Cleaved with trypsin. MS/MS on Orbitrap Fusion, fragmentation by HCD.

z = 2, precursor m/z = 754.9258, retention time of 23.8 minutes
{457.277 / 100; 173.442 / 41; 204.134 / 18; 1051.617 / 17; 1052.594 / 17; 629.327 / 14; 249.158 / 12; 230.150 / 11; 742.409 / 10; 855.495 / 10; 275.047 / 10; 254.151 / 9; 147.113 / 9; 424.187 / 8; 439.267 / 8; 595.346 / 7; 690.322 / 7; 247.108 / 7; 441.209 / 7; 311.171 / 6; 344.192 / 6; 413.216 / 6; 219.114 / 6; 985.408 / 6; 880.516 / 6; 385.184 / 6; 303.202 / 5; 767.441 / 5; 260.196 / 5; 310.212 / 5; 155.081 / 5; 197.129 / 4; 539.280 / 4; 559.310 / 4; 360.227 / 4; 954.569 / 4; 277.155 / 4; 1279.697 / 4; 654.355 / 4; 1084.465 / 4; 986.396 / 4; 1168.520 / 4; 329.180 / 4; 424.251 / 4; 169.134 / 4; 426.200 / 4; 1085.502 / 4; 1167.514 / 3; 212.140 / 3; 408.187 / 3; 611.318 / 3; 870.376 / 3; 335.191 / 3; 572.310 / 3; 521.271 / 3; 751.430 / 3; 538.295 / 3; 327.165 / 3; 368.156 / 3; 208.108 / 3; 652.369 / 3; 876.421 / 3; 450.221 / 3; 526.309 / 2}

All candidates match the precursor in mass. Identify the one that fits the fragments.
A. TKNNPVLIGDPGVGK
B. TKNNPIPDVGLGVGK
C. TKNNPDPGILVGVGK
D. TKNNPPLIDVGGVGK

TKNNPVLIGDPGVGK, listed as A. Match counts for b and y ions: 18 for A, 10 for B, 10 for C and 10 for D.

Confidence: 99%
Peaks accounted for:
147.113,y1
155.081,internal PG
169.134,internal PV-CO
197.129,internal PV
204.134,y2
212.140,b2-H2O
230.150,b2
254.151,internal PGV
303.202,y3
310.212,internal PVL
311.171,internal NPV
327.165,b3-NH3
344.192,b3
360.227,y4
441.209,b4-NH3
457.277,y5
526.309,y11++
572.310,y6
595.346,internal PVLIGD
611.318,y7-H2O
629.327,y7
654.355,b6
742.409,y8
767.441,b7
855.495,y9
880.516,b8
954.569,y10
1051.617,y11
1279.697,y13
Probably co-isolated: YIM[+15.9949]VDEYQDTSK, 2+, precursor 754.34. Ions: b2 277.155, y3 335.191, b3 424.187, y4 450.221, y8 985.408